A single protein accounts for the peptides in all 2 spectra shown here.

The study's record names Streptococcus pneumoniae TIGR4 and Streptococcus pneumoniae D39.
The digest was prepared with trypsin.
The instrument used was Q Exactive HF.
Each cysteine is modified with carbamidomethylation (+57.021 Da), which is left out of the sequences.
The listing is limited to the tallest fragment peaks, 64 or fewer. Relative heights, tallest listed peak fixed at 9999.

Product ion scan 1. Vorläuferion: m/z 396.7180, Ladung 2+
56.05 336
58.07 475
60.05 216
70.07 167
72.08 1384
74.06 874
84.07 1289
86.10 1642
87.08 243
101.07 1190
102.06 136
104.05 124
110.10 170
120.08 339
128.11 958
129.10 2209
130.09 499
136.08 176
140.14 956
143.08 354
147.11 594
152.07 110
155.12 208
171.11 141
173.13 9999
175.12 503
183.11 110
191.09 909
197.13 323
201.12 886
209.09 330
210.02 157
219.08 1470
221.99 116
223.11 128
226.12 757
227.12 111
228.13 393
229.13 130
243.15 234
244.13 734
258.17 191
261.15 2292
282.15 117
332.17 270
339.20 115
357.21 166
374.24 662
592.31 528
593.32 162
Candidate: TVSMINK 95%
Assigned peaks: 147.11 is y1, 261.15 is y2, 374.24 is y3, 592.31 is y5, 201.12 is b2, 243.15 is y2-H2O, 244.13 is y2-NH3, 357.21 is y3-NH3, 183.11 is b2-H2O, 74.06 is a1, 173.13 is a2, 228.13 is internal IN, 332.17 is internal SMI, 72.08 is V immonium, 86.10 is L/I immonium, 104.05 is M immonium

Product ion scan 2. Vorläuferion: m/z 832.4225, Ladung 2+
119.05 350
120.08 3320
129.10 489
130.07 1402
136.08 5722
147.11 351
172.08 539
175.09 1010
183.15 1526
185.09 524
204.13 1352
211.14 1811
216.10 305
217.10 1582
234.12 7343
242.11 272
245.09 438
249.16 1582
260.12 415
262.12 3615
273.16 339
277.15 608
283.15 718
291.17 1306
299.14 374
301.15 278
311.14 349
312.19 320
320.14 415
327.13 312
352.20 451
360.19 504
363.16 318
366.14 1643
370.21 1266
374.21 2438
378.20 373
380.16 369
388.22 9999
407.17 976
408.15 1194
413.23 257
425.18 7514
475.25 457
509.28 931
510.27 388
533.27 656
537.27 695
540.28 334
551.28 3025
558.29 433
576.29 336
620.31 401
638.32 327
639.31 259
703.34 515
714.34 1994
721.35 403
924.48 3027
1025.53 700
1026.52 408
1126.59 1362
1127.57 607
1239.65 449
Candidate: NFYITTPIYYPSGK 99%
Assigned peaks: 147.11 is y1, 204.13 is y2, 291.17 is y3, 388.22 is y4, 551.28 is y5, 714.34 is y6, 924.48 is y8, 1025.53 is y9, 1126.59 is y10, 1239.65 is y11, 262.12 is b2, 425.18 is b3, 639.31 is b5, 129.10 is y1-H2O, 273.16 is y3-H2O, 370.21 is y4-H2O, 533.27 is y5-H2O, 245.09 is b2-NH3, 407.17 is b3-H2O, 408.15 is b3-NH3, 234.12 is a2, 183.15 is internal PI-CO, 185.09 is internal PS, 211.14 is internal PI, 242.11 is internal PSG, 249.16 is internal YI-CO, 277.15 is internal YI, 283.15 is internal FY-CO, 299.14 is internal YY-CO, 311.14 is internal FY, 327.13 is internal YY, 374.21 is internal PIY, 378.20 is internal YIT, 475.25 is internal TPIY, 537.27 is internal PIYY, 721.35 is internal PIYYPS, 120.08 is F immonium, 136.08 is Y immonium

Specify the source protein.
Methionine--tRNA ligase (metG, P67580, Streptococcus pneumoniae).

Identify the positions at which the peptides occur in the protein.
NFYITTPIYYPSGK (5-18), TVSMINK (372-378).

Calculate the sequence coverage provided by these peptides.
The covered part amounts to 21 of 665 residues (3%).